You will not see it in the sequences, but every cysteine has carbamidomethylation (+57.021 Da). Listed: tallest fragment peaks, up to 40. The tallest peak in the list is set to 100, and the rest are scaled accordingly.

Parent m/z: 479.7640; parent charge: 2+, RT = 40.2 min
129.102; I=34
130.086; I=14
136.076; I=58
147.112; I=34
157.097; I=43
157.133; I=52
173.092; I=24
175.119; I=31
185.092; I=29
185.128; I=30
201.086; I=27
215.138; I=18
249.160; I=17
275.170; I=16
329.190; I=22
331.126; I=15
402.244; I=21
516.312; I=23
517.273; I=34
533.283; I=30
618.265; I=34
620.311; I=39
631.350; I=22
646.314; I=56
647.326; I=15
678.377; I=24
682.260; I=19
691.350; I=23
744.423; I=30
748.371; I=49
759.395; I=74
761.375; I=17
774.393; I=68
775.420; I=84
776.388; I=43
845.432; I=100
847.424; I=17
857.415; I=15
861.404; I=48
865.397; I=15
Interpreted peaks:
147.112 → y1 +K
774.393 → y8
845.432 → y9 +A
185.128 → b2 +IA
129.102 → y1-H2O
130.086 → y1-NH3
157.133 → a2
Sequence: IAGGAELEAK (probable)
Chemical formula: C41H71N11O15
Theoretical neutral mass: 957.5131 Da
Error: +0.4 ppm
Share of listed intensity explained: 24%
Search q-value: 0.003
Source protein: phosphoserine transaminase (g.21262, A0A1B6FLF7)
Order not shown by the fragments: G3-A9

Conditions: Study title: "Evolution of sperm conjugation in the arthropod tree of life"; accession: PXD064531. Experimental condition: organism: Cuerna striata; material: spermatostyles (pooled from several males); extract: SDS-PAGE gel slice, in-gel tryptic digest; fraction: gel slice 3. Protein cleavage by trypsin. Measurements were performed with Orbitrap Fusion Lumos as the instrument.